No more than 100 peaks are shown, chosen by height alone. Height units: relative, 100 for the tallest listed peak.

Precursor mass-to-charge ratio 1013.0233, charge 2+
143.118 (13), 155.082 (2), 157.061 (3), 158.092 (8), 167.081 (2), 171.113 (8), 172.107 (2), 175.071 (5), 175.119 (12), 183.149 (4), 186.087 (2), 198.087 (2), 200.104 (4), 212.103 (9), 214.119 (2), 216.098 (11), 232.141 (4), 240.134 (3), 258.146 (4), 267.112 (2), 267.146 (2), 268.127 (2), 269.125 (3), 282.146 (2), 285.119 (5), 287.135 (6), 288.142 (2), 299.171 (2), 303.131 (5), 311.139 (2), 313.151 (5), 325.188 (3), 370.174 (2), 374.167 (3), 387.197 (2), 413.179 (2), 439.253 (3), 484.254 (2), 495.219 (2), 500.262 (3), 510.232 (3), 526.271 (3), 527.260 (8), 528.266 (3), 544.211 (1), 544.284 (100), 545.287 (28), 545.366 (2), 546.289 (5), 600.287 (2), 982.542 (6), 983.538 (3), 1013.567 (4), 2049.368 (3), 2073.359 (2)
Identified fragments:
175.119  y(1) +R
232.141  y(2) +G
544.284  y(5) +PNT
982.542  y(9)
171.113  b(2) +GI
258.146  b(3) +S
158.092  y(1)-17
527.260  y(5)-17
240.134  b(3)-18
143.118  a(2)
157.061  internal-SS-18
172.107  internal-QA-28
175.071  internal-SS
186.087  internal-NA
198.087  internal-SQ-18
200.104  internal-QA
212.103  internal-PN
214.119  internal-VN
216.098  internal-SQ
269.125  internal-SQA-18
285.119  internal-SSQ-18
287.135  internal-SQA
299.171  internal-QAV
303.131  internal-SSQ
313.151  internal-NTP
370.174  internal-PNTG
374.167  internal-SSQA
439.253  internal-PILD
288.142  internal-SQA 13C
528.266  y(5)-17 13C
545.287  y(5) 13C
546.289  y(5) 13C2
983.538  y(9) 13C
Assignment: GISSQAVNANTPILDPNTGR (fair, 80%) or something else (speculative, 20%)
Observed mass: 2024.032 Da

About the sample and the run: Proteins were subjected to digestion with trypsin. Fragmented by HCD.